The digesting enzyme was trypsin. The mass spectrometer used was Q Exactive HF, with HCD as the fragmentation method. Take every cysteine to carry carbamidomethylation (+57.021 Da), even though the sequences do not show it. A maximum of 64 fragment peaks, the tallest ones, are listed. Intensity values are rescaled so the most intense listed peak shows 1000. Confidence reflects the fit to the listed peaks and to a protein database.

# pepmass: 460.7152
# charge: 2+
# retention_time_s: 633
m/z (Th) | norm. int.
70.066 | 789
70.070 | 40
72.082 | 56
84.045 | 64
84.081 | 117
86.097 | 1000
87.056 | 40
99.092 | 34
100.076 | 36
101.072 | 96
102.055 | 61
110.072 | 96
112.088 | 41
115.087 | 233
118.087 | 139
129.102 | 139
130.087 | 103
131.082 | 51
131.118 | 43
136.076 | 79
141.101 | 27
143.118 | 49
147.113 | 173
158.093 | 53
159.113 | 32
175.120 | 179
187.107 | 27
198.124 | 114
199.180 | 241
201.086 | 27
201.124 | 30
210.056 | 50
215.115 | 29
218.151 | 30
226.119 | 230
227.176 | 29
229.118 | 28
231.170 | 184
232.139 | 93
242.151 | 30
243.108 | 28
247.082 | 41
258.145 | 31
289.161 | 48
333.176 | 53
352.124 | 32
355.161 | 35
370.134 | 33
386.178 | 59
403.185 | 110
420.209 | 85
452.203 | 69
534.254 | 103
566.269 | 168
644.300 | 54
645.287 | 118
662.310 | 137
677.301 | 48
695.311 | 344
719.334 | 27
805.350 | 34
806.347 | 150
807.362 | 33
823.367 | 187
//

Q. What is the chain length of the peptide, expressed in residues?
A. The peptide has 8 residues.

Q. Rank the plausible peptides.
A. PQEYNGGR
Confidence in the match: very strong

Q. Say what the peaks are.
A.
Imm-P 70.066
Imm-E-H2O 84.045
Imm-N 87.056
Imm-Q 101.072
Imm-E 102.055
Imm-R-NH3 112.088
Imm-Y 136.076
y(1)-NH3 158.093
y(1) 175.120
a(2) 198.124
y(2)-NH3 215.115
b(2) 226.119
y(2) 232.139
y(3) 289.161
b(3) 355.161
y(4)-NH3 386.178
y(7)-H2O 2+ 403.185
p-NH3 2+ 452.203
y(5) 566.269
y(6)-H2O 677.301
y(6) 695.311
y(7)-H2O 805.350
y(7)-NH3 806.347
y(7) 823.367

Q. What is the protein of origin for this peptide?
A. Protein disulfide-isomerase 2 (pdi-2, Q17770, Caenorhabditis elegans), residues 109 to 116.